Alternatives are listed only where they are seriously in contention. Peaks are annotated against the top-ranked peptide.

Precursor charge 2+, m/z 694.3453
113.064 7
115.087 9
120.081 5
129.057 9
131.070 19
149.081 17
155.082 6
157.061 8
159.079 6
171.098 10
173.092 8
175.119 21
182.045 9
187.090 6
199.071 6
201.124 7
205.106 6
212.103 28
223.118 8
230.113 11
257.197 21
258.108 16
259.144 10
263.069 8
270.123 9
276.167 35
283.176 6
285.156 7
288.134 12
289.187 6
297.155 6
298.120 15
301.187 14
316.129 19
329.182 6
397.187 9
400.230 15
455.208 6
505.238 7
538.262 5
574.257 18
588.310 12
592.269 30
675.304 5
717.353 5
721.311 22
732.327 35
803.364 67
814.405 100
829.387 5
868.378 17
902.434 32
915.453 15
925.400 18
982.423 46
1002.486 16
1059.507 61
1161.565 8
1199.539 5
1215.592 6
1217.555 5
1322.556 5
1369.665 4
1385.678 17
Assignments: 175.12 (y1) | 400.23 (y3) | 588.31 (y5) | 717.35 (y6) | 814.41 (y7) | 915.45 (y8) | 1002.49 (y9) | 1059.51 (y10) | 1215.59 (y12) | 173.09 (b2) | 230.11 (b3) | 329.18 (b4) | 155.08 (b2-H2O) | 212.10 (b3-H2O) | 301.19 (a4)
Sequence: ATGVGSTPESTPQR, probability 99%
PTMs: none; Calculated monoisotopic mass: 1386.6739 Da; Precursor mass error: +1.5 ppm; Backbone bonds with an ion: 10 of 13; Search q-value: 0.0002; Protein: NAD(P)-binding domain-containing protein (LOC112292593, A0A7I4F661)
Looks chimeric with: AADM(ox)GGFESNDTR [z=2] - 258.11 (b3) | 276.17 (y2) | 505.24 (y4) | 592.27 (y5) | 721.31 (y6) | 868.38 (y7) | 925.40 (y8) | 982.42 (y9)

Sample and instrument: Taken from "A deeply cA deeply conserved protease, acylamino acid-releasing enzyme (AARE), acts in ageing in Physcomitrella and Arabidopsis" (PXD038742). Recorded for this sample: organism: Physcomitrella patens. Proteins were proteolysed with trypsin. Run on Q Exactive.